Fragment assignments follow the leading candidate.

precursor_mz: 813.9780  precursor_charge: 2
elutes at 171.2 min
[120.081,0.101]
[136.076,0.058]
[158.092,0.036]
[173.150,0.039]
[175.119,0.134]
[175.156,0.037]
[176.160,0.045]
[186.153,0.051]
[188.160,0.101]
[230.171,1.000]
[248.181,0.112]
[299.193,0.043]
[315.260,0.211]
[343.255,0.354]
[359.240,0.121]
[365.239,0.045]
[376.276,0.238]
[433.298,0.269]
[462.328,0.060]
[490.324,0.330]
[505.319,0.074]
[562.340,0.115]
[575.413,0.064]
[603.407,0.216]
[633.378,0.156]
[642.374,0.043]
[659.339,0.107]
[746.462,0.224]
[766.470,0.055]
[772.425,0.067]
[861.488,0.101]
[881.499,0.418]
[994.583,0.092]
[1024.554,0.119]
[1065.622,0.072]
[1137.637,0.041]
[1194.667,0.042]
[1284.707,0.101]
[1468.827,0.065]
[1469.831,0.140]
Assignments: [(376.276, "y1 +K[+229.1629]"), (433.298, "y2 +G"), (562.340, "y3 +E"), (633.378, "y4 +A"), (746.462, "y5 +I"), (861.488, "y6 +D"), (1024.554, "y7 +Y"), (1137.637, "y8 +L"), (1284.707, "y9 +F"), (343.255, "b1 +[+229.1629]-L"), (490.324, "b2 +F"), (603.407, "b3 +L"), (766.470, "b4 +Y"), (881.499, "b5 +D"), (994.583, "b6 +I"), (1065.622, "b7 +A"), (1194.667, "b8 +E"), (315.260, "a1"), (462.328, "a2"), (575.413, "a3"), (120.081, "imm(F)"), (136.076, "imm(Y)"), (230.171, "cleaved tag")]
Likeliest peptide: [+229.1629]-LFLYDIAEGK[+229.1629]
Posterior probability: 99%
PTMs: a TMT 6/10/11-plex tag on the N-terminus and a TMT 6/10/11-plex tag on K10
Formula: C72[13C]8H125N13[15N]2O20
Calculated mass: 1625.9434 Da
Mass error: -1.2 ppm
Intensity explained: 78%
Cleavages seen: 9 of 9
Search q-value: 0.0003
Source protein: Serine/threonine-protein kinase MRCK alpha (CDC42BPA, Q5VT25)
Stretches of unproven order: none

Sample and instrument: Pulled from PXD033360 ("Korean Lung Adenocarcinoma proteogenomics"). This sample is of Homo sapiens origin. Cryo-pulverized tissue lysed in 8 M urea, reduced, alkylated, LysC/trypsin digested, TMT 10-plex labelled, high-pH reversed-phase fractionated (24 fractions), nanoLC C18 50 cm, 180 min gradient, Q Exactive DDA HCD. The sample: material: lung tissue; clinical group: never-smoker lung adenocarcinoma without EGFR or ALK alteration; extract: tryptic peptides, high-pH reversed-phase fraction, global proteome; fraction: 20. The proteins were cleaved with trypsin. The mass spectrometer used was Q Exactive, with HCD as the fragmentation method.